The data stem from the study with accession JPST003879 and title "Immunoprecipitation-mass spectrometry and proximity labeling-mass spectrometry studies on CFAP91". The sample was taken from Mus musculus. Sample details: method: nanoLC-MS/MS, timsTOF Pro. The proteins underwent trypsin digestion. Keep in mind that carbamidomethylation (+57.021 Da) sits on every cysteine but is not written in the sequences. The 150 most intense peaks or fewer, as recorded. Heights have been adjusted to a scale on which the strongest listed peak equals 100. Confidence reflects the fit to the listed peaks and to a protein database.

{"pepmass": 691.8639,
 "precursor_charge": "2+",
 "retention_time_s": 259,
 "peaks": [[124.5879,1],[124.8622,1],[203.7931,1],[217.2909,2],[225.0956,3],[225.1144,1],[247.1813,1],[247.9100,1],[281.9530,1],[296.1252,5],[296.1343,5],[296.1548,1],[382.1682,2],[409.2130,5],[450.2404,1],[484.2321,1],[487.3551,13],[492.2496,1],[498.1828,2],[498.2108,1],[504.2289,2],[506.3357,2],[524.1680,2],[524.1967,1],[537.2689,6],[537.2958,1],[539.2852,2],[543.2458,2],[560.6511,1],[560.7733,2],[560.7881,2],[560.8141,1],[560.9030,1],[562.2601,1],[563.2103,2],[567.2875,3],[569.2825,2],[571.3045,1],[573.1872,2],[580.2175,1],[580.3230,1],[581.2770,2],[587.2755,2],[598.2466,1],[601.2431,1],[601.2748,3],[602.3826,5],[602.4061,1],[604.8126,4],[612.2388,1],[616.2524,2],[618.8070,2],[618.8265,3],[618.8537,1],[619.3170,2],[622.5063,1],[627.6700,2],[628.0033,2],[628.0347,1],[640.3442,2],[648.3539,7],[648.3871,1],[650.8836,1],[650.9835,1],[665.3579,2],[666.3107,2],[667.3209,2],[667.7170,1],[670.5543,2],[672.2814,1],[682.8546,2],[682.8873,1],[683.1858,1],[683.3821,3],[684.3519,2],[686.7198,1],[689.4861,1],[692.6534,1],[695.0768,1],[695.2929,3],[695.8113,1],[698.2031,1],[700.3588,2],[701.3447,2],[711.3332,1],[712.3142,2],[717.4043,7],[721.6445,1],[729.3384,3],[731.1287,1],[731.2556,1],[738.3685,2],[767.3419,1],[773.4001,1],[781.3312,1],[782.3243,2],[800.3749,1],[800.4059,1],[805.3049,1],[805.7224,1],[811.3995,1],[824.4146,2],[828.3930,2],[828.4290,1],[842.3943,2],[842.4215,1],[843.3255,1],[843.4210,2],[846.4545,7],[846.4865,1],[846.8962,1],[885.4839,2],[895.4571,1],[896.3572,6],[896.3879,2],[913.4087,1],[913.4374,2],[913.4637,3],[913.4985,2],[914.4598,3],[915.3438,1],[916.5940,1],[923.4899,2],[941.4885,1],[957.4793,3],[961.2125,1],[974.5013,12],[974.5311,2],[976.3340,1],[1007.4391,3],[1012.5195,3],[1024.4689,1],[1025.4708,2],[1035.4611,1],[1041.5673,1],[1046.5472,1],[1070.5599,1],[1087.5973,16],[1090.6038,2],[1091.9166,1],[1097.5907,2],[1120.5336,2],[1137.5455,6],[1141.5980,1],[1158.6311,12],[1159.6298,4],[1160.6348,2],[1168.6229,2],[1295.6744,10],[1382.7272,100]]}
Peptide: SHALQEDDKLVK
Estimated probability: 99%
Modified residues: none | Molecular formula: C59H99N17O21 | Monoisotopic mass: 1381.7201 Da | Error: -5.0 ppm | Explained intensity: 37% | Cleavages seen: 11 of 11 | Organism: Mus musculus | Neutral mass: 1381.713 Da | Stretches of unproven order: none
Annotated peaks:
1087.60,y9
487.36,y4
974.50,y8
1158.63,y10
1295.67,y11
846.45,y7
648.35,y11^2+
717.40,y6
537.27,b5
1137.55,b10
409.21,b4
602.38,y5
296.13,b3
1159.63,y10 isotope
1007.44,b9-NH3
957.48,y8-NH3
225.10,b2
569.28,b10^2+
666.31,b6
382.17,b7-H2O^2+
504.23,b9-NH3^2+
560.77,b10-NH3^2+
896.39,b8
682.85,p-H2O^2+
1160.63,y10 2nd isotope
618.81,b11^2+
1025.47,b9 isotope
1120.53,b10-NH3
1070.56,y9-NH3
571.30,y10-NH3^2+
781.33,b7
1024.47,b9
1141.60,y10-NH3
450.24,int(HALQ)
828.43,y7-H2O